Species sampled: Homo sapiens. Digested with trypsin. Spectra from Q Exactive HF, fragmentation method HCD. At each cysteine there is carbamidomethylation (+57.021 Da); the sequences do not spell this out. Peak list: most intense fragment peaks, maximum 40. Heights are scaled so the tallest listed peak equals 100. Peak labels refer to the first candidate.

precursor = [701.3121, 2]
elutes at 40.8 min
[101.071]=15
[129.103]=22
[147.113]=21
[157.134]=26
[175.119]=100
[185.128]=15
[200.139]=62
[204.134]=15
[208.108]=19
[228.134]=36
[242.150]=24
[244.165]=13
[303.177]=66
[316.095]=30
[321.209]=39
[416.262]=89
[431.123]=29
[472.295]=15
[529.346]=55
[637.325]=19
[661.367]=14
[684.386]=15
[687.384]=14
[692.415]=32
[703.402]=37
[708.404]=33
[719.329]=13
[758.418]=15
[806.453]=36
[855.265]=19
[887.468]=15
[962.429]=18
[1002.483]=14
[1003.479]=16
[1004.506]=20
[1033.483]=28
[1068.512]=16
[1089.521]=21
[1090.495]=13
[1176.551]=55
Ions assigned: {"175.12": "y1", "416.26": "y3", "303.18": "y2", "529.35": "y4", "806.45": "y6", "692.42": "y5", "316.10": "b3-18", "431.12": "b4-18", "242.15": "internal IQ", "855.27": "b7-18", "1068.51": "y8", "101.07": "imm(Q)"}
Candidate: EGM(ox)DM(ox)NYIIQR
Match probability: 0.99
Modifications: oxidation on M3 and oxidation on M5
Elemental formula: C57H92N16O21S2
Precursor mass error: +2.3 ppm
Bonds covered: 7 of 10
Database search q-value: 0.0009
Observed mass: 1400.610 Da
Stretches of unproven order: E1-M3, D4-M5